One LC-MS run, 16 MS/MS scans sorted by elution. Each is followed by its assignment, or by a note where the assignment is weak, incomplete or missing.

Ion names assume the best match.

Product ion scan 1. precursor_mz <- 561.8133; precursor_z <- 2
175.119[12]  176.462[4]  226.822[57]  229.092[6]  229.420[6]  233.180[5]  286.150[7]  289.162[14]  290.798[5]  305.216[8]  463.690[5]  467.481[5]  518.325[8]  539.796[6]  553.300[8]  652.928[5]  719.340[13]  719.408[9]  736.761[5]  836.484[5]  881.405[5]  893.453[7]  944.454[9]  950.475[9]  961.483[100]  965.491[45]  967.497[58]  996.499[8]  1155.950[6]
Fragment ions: -
Best match: none found

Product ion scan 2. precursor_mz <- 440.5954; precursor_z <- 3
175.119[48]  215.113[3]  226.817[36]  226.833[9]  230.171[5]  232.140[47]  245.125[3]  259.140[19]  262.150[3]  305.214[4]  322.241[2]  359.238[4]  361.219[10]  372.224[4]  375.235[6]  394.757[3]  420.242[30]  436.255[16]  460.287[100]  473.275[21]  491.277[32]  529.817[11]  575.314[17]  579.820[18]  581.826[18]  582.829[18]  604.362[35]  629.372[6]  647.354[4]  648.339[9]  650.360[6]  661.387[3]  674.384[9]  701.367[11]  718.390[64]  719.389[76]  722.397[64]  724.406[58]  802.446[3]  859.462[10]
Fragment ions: y1 = 175.119, y2 = 262.150, y3 = 375.235, y5 = 575.314, y6 = 674.384, y7 = 802.446, y8 = 859.462, b6²⁺ = 473.275, b7²⁺ = 529.817, y2-NH3 = 245.125, b3-NH3 = 629.372, tag ion = 305.214
Best match: [TMTpro]-RGQVAELSR
How sure: firm
Chemical formula: C49[13C]7H99N17[15N]2O17
Taxon: Bdellovibrio bacteriovorus
Residues whose order the peaks leave open: A5-E6

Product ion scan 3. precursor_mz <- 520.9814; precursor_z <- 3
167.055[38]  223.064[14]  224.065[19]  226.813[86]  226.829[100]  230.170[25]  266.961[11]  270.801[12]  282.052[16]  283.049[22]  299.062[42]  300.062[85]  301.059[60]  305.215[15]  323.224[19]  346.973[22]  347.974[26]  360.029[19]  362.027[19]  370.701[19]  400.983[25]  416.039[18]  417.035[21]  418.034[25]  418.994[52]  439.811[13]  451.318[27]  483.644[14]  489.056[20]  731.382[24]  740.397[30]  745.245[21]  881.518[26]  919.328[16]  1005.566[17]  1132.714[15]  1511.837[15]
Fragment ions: -
Best match: none found

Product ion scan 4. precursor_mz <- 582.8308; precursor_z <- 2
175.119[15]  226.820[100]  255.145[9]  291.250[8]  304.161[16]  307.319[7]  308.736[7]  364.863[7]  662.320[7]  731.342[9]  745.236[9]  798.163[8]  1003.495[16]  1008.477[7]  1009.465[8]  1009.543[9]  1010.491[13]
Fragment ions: -
Best match: unidentified

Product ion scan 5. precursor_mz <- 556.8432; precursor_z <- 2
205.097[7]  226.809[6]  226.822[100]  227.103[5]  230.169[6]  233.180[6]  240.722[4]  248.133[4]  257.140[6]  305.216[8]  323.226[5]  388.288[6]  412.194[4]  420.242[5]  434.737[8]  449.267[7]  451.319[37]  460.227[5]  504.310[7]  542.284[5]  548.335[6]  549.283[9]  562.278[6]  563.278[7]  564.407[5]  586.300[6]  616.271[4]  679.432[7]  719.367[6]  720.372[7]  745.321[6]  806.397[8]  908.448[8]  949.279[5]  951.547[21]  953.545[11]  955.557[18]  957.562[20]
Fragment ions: -
Best match: no peptide assigned

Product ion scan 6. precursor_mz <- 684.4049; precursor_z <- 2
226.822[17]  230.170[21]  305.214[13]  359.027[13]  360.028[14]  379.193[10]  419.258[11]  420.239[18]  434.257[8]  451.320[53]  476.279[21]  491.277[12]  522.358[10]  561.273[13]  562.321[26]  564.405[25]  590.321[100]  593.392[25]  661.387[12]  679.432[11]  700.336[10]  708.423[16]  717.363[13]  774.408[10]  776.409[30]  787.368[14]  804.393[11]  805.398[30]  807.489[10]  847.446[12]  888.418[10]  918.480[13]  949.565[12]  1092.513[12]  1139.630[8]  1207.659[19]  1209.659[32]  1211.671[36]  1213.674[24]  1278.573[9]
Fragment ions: -
Best match: unknown

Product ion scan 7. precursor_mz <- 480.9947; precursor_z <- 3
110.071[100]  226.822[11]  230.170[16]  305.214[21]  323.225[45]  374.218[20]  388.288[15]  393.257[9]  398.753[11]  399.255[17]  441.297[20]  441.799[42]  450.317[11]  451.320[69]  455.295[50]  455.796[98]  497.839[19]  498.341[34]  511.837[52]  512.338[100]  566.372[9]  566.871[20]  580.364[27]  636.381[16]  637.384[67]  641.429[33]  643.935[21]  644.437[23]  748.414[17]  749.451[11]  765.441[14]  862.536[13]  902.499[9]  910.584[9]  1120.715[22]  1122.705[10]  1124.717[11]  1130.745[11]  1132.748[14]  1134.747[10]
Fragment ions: -
Best match: unassigned

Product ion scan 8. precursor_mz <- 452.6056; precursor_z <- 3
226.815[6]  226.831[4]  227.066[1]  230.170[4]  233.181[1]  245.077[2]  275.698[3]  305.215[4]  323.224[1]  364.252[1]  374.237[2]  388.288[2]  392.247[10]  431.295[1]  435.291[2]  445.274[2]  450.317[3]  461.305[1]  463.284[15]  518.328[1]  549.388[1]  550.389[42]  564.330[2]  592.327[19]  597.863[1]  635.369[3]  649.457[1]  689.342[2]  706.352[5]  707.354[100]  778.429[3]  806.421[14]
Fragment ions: y2 = 550.389, y2²⁺ = 275.698, y3 = 649.457, b3 = 592.327, b4 = 707.354, b5 = 806.421, y4-NH3²⁺ = 374.237, b4-H2O = 689.342, a3 = 564.330, a5 = 778.429, tag ion = 305.215
Best match: [TMTpro]-TADDVVK[TMTpro]
How sure: tentative

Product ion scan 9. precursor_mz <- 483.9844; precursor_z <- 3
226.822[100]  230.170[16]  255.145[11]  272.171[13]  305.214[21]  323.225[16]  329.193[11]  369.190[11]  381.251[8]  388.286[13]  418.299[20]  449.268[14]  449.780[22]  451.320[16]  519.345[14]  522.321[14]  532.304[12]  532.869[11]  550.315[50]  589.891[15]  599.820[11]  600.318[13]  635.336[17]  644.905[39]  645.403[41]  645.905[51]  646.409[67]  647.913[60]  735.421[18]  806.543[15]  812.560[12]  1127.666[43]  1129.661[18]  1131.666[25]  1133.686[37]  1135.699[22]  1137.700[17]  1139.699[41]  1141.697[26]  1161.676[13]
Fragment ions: y2 = 272.171, b1 = 418.299, b2 = 519.345, b4²⁺ = 532.869, b5²⁺ = 589.891, y2-NH3 = 255.145, y3-NH3 = 369.190, tag ion = 305.214
Best match: [TMTpro]-ITIK[TMTpro]NPR
How sure: fair

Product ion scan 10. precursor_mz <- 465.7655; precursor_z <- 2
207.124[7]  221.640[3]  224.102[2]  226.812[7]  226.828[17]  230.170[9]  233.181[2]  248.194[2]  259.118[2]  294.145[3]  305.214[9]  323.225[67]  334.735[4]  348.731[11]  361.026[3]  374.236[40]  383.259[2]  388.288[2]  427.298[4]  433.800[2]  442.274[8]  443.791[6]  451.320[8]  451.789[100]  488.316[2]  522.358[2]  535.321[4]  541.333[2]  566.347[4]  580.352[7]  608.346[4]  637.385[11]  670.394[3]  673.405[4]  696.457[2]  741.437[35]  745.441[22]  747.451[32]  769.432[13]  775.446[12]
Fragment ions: -
Best match: not identified

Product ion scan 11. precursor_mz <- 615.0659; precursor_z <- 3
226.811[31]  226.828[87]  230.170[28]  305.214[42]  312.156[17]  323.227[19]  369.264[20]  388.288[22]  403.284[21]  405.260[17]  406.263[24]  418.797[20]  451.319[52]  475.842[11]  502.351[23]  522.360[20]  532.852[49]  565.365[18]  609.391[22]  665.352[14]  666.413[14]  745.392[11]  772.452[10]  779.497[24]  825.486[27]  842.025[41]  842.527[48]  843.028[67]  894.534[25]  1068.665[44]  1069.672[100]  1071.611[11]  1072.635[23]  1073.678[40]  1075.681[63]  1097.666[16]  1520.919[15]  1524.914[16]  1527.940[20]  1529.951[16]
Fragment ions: y1 = 451.319, y2 = 565.365, y3 = 666.413, y4 = 779.497, y5 = 894.534, b1²⁺ = 369.264, b2²⁺ = 418.797, b4²⁺ = 532.852, parent-NH3³⁺ = 609.391, tag ion = 305.214
Best match: [TMTpro]-K[TMTpro]VIDLTNK[TMTpro]
How sure: fair
Alternative assignments: [TMTpro]-K[TMTpro]VLDLTNK[TMTpro] (speculative)
I/L variants: identical fragment masses.

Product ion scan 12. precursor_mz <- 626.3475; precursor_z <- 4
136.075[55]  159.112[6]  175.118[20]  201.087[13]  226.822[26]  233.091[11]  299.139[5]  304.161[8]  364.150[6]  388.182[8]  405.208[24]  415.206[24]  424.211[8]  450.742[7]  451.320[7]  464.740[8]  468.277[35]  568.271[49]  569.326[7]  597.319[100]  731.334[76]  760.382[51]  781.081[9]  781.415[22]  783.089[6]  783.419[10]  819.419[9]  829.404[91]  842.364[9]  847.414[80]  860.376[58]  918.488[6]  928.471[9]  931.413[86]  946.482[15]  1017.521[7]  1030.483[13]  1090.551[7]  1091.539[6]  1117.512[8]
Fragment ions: -
Best match: none found
A peptide near this m/z would explain some peaks: [TMTpro]-YEYSVAEYYTER (3+), giving y1 = 175.118, y2 = 304.161, y3 = 405.208, y4 = 568.271, b2 = 597.319, y5 = 731.334, b3 = 760.382, b4 = 847.414, y6 = 860.376, y7 = 931.413, b5 = 946.482, b6 = 1017.521, y8 = 1030.483, y9 = 1117.512

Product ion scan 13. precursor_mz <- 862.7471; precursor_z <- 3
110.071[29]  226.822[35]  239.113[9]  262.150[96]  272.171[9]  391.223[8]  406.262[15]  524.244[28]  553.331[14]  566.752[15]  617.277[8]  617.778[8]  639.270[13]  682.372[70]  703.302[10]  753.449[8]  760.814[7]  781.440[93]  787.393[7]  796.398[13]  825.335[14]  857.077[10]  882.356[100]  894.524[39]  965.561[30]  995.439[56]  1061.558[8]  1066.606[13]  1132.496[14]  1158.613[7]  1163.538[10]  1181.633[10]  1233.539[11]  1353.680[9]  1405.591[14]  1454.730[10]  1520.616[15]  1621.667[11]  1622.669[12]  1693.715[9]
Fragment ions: -
Best match: none found

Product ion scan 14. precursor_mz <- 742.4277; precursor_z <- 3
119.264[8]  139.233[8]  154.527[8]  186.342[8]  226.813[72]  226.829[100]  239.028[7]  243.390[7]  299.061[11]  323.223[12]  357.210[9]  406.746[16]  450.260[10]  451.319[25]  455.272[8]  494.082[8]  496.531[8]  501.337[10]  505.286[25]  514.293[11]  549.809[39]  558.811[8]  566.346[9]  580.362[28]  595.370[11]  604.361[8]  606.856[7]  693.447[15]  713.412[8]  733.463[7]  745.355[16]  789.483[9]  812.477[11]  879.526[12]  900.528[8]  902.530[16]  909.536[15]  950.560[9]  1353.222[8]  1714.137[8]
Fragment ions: -
Best match: none found

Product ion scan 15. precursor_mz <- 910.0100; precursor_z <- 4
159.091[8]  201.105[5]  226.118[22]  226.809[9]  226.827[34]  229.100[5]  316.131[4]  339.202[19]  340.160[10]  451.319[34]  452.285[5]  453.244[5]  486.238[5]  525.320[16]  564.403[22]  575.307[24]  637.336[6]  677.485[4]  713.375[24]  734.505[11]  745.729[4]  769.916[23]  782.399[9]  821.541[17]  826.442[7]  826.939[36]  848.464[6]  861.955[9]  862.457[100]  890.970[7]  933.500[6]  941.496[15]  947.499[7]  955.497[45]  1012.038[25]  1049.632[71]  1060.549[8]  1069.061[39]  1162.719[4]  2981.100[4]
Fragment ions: y1 = 451.319, y2 = 564.403, y3 = 677.485, y4 = 734.505, y5 = 821.541, y7 = 1049.632, y7²⁺ = 525.320, y8 = 1162.719, b7²⁺ = 713.375, b8²⁺ = 769.916, b9²⁺ = 826.939, b10²⁺ = 862.457, b11²⁺ = 955.497, b12²⁺ = 1012.038, b13²⁺ = 1069.061, b13-NH3²⁺ = 1060.549, int(PM-CO) = 201.105, int(PQ) = 226.118, int(PM) = 229.100, int(PMS) = 316.131, int(PQL) = 339.202, int(NPQ) = 340.160, int(PQLI) = 452.285, int(INPQ) = 453.244, int(PMSGL) = 486.238, W immonium = 159.091
Best match: [TMTpro]-NK[TMTpro]EDNSEINAWINPQLIPMSGLLK[TMTpro]
How sure: firm
Chemical formula: C144[13C]21H269N35[15N]6O47S
Taxon: Bdellovibrio bacteriovorus
Residues whose order the peaks leave open: N1-E7, P14-L16, P18-M19

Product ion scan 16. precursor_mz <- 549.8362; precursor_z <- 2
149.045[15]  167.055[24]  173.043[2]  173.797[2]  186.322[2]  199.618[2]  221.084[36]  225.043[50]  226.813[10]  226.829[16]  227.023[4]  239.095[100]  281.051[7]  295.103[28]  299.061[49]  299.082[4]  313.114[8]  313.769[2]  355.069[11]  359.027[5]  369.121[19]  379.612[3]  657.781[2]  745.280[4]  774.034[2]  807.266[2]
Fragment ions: -
Best match: unassigned

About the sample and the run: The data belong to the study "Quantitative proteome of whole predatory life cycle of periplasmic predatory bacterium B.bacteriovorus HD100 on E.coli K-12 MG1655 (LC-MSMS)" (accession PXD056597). Sample species: Bdellovibrio bacteriovorus HD100. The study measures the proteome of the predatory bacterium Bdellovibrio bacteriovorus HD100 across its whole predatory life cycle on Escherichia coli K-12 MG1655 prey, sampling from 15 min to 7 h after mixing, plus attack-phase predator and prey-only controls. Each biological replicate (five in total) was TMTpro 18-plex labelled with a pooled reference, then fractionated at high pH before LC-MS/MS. Experimental condition: strain: HD100 and K-12 MG1655; material: cell pellet; genotype: wild type; medium: Ca/HEPES buffer. The peptides come from proteins digested with trypsin. The mass spectrometer was Orbitrap Fusion Lumos.